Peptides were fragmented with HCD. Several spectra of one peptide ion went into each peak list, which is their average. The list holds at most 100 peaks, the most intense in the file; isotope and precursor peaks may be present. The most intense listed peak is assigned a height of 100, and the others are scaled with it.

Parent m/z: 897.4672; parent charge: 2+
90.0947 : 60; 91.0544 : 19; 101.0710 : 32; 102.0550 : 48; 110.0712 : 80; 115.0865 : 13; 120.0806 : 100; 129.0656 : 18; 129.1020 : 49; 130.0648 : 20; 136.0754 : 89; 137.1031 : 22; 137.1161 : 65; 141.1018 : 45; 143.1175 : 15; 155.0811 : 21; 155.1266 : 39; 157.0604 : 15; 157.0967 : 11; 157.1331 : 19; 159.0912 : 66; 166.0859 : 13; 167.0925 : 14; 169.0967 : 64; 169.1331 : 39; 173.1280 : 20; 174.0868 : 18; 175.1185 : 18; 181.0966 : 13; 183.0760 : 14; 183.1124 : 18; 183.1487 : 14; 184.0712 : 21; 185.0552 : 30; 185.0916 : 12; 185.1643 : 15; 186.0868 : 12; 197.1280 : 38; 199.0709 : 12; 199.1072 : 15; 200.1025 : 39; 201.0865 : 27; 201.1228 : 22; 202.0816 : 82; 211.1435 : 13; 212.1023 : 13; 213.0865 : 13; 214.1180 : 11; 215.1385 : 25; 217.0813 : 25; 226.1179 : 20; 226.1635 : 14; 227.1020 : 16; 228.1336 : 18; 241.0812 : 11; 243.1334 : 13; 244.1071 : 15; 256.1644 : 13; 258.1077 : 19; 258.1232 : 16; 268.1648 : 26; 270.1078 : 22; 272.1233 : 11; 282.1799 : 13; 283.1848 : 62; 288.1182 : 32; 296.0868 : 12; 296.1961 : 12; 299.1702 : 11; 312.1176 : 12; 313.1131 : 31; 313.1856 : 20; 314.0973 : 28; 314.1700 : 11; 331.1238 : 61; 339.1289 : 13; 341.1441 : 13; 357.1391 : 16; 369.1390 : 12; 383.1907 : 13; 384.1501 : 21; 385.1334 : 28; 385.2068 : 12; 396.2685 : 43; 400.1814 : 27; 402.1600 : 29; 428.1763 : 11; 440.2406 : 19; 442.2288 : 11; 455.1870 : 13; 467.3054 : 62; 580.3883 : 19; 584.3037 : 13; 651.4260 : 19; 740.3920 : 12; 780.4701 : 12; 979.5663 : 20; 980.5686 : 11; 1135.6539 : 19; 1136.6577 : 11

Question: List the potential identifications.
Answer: NSEAAWGVAQEAIAIGAK[+8.0142] (99%)

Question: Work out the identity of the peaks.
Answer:
  101.0710 imm. Q
  102.0550 imm. E
  137.1161 y(1)-H2O
  155.1266 y(1)
  159.0912 imm. W
  174.0868 a(2)
  184.0712 b(2)-H2O
  185.0552 b(2)-NH3
  202.0816 b(2)
  226.1635 y(2)
  228.1336 internal GVA
  256.1644 internal AIA
  270.1078 internal SEA-H2O
  272.1233 internal EAA
  283.1848 y(3)
  288.1182 internal SEA
  299.1702 internal VAQ
  313.1131 b(3)-H2O
  313.1856 internal AIGA
  314.0973 b(3)-NH3
  314.1700 internal EAI
  331.1238 b(3)
  384.1501 b(4)-H2O
  385.1334 b(4)-NH3
  385.2068 internal EAIA
  396.2685 y(4)
  400.1814 internal AQEA
  402.1600 b(4)
  442.2288 internal QEAI
  455.1870 b(5)-H2O
  467.3054 y(5)
  580.3883 y(6)
  651.4260 y(7)
  780.4701 y(8)
  979.5663 y(10)
  980.5686 y(10) 13C
  1135.6539 y(12)
  1136.6577 y(12) 13C

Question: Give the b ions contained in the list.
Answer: b2, b3 and b4.

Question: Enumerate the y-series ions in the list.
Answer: y1, y2, y3, y4, y5, y6, y7, y8, y10 and y12.